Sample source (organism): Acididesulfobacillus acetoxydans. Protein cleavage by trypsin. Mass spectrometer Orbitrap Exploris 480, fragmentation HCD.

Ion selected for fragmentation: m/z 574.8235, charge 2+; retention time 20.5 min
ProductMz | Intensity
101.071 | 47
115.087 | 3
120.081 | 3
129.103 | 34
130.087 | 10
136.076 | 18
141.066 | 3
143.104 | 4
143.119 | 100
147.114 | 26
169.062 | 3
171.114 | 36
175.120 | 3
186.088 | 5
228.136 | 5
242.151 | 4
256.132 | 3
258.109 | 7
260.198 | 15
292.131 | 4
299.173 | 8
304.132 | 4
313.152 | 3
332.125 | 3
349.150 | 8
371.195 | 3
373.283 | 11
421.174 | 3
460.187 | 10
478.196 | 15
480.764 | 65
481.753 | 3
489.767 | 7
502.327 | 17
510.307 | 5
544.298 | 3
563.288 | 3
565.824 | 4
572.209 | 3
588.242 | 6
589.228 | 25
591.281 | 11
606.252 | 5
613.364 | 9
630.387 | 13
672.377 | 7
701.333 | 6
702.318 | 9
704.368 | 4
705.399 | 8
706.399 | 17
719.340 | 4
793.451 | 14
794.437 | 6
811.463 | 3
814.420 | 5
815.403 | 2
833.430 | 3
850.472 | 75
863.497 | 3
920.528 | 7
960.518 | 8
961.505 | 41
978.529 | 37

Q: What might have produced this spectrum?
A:
* AVQGYQEILK: near certain

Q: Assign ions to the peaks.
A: 101.071 is Imm-Q, 129.103 is y(1)-H2O, 130.087 is y(1)-NH3, 136.076 is Imm-Y, 143.119 is a(2), 147.114 is y(1), 171.114 is b(2), 186.088 is internal-QG, 228.136 is internal-VQ, 258.109 is internal-QE, 260.198 is y(2), 292.131 is internal-YQ, 299.173 is b(3), 349.150 is internal-QGY, 371.195 is internal-QEI, 373.283 is y(3), 421.174 is internal-YQE, 478.196 is internal-GYQE, 480.764 is y(8)-H2O²⁺, 489.767 is y(8)²⁺, 502.327 is y(4), 613.364 is y(5)-NH3, 630.387 is y(5), 793.451 is y(6), 850.472 is y(7), 960.518 is y(8)-H2O, 961.505 is y(8)-NH3, 978.529 is y(8)

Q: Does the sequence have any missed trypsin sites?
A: None.

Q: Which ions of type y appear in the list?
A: y1, y2, y3, y4, y5, y6, y7 and y8.

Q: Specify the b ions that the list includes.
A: b2 and b3.